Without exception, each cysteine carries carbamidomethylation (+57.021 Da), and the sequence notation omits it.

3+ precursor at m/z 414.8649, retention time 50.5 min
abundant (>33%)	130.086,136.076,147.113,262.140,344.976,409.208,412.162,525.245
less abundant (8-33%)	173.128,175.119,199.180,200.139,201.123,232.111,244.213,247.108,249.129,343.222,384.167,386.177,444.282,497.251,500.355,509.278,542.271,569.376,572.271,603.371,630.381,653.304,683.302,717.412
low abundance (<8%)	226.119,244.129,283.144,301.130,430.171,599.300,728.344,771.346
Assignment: EYHIQYFDK
Confidence in the match: secure, 99%
PTMs: none
Formula: C59H79N13O17
Calculated mass: 1241.5717 Da
Matched intensity: 60%
Bond coverage: 5 of 8
Taxon: Entamoeba histolytica
Stretches of unproven order: E1-H3, I4-Q5
Annotation: 147.11 is y1, 262.14 is y2, 409.21 is y3, 572.27 is y4, 430.17 is b3, 130.09 is y1-NH3, 244.13 is y2-H2O, 683.30 is y5-NH3, 412.16 is b3-H2O, 525.25 is b4-H2O, 653.30 is b5-H2O, 301.13 is int(YH), 542.27 is int(YHIQ), 136.08 is immonium Y

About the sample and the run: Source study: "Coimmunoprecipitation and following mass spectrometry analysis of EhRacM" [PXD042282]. The sample comes from Entamoeba histolytica HM-1:IMSS. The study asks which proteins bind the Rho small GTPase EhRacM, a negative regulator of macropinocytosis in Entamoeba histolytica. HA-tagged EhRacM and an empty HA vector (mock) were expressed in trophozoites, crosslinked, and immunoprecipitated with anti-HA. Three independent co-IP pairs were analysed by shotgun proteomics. The digesting enzyme was trypsin. Acquisition was done on Orbitrap Fusion Lumos.